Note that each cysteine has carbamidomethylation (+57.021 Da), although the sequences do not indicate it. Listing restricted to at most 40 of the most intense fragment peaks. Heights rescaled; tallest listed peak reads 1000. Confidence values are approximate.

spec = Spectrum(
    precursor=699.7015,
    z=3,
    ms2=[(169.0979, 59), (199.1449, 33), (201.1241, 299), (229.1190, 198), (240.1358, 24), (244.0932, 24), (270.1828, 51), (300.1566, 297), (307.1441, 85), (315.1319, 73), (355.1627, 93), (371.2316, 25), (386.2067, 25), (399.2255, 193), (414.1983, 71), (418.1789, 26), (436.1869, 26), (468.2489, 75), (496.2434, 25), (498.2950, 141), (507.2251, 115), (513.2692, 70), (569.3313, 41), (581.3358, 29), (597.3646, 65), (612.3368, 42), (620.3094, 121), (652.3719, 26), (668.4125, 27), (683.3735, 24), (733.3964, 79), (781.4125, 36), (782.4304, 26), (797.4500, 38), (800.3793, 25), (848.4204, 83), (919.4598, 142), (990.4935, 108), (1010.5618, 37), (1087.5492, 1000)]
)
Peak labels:
307.1441,y_2
436.1869,y_3
507.2251,y_4
620.3094,y_5
733.3964,y_6
848.4204,y_7
919.4598,y_8
990.4935,y_9
1087.5492,y_10
229.1190,b_2
300.1566,b_3
399.2255,b_4
498.2950,b_5
597.3646,b_6
797.4500,b_8
1010.5618,b_10
418.1789,y_3-H2O
201.1241,a_2
371.2316,a_4
169.0979,int. PA
199.1449,int. VV
240.1358,int. PAA
244.0932,int. EN
270.1828,int. AVV
315.1319,int. AEN
355.1627,int. PAAD
414.1983,int. VAEN
468.2489,int. PAADI
581.3358,int. PAADIL
Candidate sequences: {"DIAVVVAENVPAADILAECK": "99%"}
Modified residues: only the fixed ones
Calculated monoisotopic mass: 2096.0824 Da
Matched intensity: 91%
Backbone bonds with an ion: 15 of 19
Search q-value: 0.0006
Residues the ladder does not order: D1-I2, A7-E8, N9-V10, C19-K20

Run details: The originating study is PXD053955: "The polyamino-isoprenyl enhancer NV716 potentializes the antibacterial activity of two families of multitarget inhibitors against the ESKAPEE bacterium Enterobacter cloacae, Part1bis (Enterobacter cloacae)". Sample from Enterobacter cloacae. Sample conditions: strain: ATCC 23355; material: cell lysate; extract: streptavidin enrichment of click-labelled proteins. The digest was prepared with trypsin. Spectra were acquired on Q Exactive Plus. The peak lists were processed by MaxQuant, which moves fragments of known charge to their 1+ m/z.